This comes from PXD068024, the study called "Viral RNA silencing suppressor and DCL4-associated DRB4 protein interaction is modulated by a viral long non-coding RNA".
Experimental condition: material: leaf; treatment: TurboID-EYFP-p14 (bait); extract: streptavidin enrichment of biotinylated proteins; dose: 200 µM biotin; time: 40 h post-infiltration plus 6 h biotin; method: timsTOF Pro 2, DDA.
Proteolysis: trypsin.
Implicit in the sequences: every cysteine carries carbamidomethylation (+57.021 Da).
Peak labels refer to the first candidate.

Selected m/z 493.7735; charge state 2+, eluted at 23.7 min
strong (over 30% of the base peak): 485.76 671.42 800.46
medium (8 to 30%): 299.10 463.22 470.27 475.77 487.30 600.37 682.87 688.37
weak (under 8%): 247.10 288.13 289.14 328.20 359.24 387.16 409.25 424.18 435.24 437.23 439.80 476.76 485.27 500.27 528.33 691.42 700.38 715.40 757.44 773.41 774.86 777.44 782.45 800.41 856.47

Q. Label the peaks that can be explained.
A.
359.24 → y3+
487.30 → y4+
600.37 → y5+
671.42 → y6+
800.46 → y7+
387.16 → b3+
470.27 → y4-NH3+
782.45 → y7-H2O+
288.13 → a2+
485.27 → parent-NH3++

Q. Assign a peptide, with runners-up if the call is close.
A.
1) WEAIQAIR, 99%

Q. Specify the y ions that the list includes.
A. y3, y4, y5, y6 and y7.